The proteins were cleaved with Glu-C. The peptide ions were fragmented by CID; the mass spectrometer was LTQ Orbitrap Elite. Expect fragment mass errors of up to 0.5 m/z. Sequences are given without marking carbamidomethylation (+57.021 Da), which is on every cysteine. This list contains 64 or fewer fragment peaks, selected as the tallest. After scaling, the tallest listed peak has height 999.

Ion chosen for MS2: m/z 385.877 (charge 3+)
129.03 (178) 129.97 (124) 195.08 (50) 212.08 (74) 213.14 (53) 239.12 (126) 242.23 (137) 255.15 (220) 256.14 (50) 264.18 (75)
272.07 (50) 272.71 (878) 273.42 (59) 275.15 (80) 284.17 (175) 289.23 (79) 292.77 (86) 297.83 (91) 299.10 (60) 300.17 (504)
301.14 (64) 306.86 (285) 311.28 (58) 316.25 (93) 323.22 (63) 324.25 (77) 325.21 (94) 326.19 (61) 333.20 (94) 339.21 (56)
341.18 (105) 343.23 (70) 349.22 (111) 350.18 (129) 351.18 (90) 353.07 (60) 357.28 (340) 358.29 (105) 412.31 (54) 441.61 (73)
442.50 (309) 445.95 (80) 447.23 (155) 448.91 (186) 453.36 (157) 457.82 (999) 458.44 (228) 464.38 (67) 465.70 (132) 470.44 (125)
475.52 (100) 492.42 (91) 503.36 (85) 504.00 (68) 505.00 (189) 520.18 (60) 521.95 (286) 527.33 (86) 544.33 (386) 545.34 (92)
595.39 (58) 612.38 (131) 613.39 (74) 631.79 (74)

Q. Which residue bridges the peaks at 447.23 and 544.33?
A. Gap of 97.10 observed, consistent with residue mass 97.05 for proline (P).

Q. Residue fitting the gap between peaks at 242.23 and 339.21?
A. The spacing of 96.98 matches proline (P), whose residue mass is 97.05.

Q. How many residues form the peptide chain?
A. A total of 10 residues.

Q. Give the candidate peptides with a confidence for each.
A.
- LKPWSPNGKE	99%

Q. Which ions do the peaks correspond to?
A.
457.82  y8++
272.71  y5++
544.33  y5
521.95  y9++
306.86  b5++
505.00  b9++
447.23  y4
242.23  b2
612.38  b5
333.20  y3
316.25  y6++ or y3-NH3
545.34  y5 iso1
311.28  a3
339.21  b3
412.31  b7++

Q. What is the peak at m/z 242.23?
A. Ion b2 is the peak at m/z 242.23: the first 2 residues (LK), charge 1+.

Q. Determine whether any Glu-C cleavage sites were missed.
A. No missed cleavages.

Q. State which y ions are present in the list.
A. y3, y4, y5, y8 and y9.

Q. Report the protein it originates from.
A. Carboxypeptidase Y (cpy1, O13849), residues 949 to 958.